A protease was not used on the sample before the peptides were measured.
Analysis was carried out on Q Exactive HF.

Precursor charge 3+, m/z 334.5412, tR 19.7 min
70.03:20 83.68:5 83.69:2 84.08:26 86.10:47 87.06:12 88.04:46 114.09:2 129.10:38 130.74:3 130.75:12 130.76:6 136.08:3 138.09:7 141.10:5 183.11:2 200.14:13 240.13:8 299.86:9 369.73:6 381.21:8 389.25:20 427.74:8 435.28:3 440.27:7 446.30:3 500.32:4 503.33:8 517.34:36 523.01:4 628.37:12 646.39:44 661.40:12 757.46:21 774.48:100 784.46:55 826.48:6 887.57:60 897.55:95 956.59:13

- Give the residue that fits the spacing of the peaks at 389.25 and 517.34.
  Spacing 128.09 -> lysine (K), residue mass 128.09.

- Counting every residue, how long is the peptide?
  Its length is 8 residues.

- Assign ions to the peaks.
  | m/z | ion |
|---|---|
| 389.25 | y(3) +TRL |
| 517.34 | y(4) +K |
| 646.39 | y(5) +E |
| 774.48 | y(6) +K |
| 887.57 | y(7) +I |
| 114.09 | y(1)-18 |
| 500.32 | y(4)-17 |
| 628.37 | y(5)-18 |
| 757.46 | y(6)-17 |
| 435.28 | y(7)-18^2 |
| 87.06 | a(1) |
| 200.14 | a(2) |
| 84.08 | K-17 immonium |
| 86.10 | L/I immonium |

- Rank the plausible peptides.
  NIKEKTRL
How sure: 0.99
Competing matches: none